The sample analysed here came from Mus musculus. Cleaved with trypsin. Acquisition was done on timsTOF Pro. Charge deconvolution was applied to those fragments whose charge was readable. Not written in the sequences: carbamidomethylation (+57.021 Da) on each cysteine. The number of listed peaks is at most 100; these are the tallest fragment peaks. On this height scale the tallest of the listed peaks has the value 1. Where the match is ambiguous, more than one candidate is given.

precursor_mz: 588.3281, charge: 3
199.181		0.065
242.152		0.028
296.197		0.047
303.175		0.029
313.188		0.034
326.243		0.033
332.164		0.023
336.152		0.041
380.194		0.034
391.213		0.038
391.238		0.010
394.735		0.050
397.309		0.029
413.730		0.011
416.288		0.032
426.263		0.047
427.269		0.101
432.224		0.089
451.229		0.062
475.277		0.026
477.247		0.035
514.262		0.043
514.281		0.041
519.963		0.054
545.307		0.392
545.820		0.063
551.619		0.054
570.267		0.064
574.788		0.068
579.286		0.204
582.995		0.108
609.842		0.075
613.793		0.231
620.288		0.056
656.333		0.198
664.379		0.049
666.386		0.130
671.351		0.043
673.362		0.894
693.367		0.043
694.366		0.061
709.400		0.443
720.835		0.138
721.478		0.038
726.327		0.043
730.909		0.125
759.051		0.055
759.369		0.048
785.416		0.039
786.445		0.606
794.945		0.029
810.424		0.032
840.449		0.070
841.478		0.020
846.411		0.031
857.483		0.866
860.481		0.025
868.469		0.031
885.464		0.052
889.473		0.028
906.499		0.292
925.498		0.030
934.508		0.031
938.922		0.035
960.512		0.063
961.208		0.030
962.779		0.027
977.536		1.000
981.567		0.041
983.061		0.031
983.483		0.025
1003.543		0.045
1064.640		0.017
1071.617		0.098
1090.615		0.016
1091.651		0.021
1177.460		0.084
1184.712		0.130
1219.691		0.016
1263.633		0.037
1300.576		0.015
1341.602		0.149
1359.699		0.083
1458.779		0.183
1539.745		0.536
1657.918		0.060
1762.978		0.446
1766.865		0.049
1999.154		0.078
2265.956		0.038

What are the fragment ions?
242.152: internal QL | 303.175: y3 | 313.188: internal LAQ | 380.194: b3 | 432.224: y4 | 451.229: b4 | 545.307: y5 | 545.820: b9^2+ | 579.286: b5 | 609.842: b10^2+ | 656.333: y6-NH3 | 666.386: b11^2+ | 673.362: y6 | 730.909: b12^2+ | 786.445: y7 | 794.945: b14^2+ | 840.449: y8-NH3 | 857.483: y8 | 889.473: b7-NH3 | 906.499: b7 | 960.512: b8-NH3 | 977.536: b8 | 1071.617: y9 | 1090.615: b9 | 1184.712: y10 | 1762.978: prec

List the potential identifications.
HELAQLK[hydroxyisobutyryl]ALQLEGAR - 90%

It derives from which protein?
Huntingtin-interacting protein 1-related protein (Hip1r, Q9JKY5), residues 414 to 428.

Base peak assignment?
At m/z 977.536 the ion is b8, which denotes the first 8 residues (HELAQLKA), charge 1+.